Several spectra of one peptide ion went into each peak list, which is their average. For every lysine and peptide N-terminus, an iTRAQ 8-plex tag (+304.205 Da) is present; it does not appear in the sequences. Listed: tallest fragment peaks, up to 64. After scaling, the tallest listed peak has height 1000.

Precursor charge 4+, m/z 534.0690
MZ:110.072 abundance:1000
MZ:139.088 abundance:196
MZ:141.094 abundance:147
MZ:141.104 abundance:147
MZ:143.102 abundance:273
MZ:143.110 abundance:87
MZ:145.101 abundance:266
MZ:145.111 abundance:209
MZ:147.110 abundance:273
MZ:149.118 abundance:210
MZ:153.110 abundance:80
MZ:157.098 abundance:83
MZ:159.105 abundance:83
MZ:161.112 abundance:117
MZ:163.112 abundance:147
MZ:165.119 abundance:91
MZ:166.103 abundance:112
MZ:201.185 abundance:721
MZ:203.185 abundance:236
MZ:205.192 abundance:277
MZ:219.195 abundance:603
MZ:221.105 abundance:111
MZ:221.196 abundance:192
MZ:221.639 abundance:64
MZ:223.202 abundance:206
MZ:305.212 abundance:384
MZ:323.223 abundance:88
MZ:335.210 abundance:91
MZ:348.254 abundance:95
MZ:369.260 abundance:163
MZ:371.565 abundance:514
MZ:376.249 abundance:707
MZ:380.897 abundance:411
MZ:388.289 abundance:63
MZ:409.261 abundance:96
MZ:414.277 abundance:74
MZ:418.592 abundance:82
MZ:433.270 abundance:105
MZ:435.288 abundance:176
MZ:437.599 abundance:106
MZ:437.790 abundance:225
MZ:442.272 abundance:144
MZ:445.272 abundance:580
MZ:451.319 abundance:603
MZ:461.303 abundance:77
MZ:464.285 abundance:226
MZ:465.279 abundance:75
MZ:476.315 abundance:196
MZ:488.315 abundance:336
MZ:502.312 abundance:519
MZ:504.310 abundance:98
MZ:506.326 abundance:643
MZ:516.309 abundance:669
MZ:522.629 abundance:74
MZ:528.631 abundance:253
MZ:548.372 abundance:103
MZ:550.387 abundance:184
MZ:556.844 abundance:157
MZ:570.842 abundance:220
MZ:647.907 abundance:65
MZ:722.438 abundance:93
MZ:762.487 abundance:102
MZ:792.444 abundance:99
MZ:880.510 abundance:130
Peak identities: y(1) (451.319), y(2) (550.387), y(4) (722.438), y(6) (880.510), b(1) (442.272), b(1) 2+ (221.639), b(2) 2+ (437.790), b(3) 2+ (502.312), b(3) 3+ (335.210), b(4) 2+ (570.842), b(4) 3+ (380.897), b(5) 3+ (418.592), b(6) 3+ (437.599), b(9) 2+ (792.444), b(9) 3+ (528.631), a(1) (414.277), immonium H (110.072), whole tag (305.212)
Interpretation: HKEHLGTGDVK (confidence 99%)
Monoisotopic mass: 2132.2470 Da
Source protein: 2-oxoglutarate dehydrogenase E1 component (sucA, P0AFG3)
Residues: 286-296
Species: Escherichia coli

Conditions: Sampled organism(s): Escherichia coli. Fragmentation type: HCD.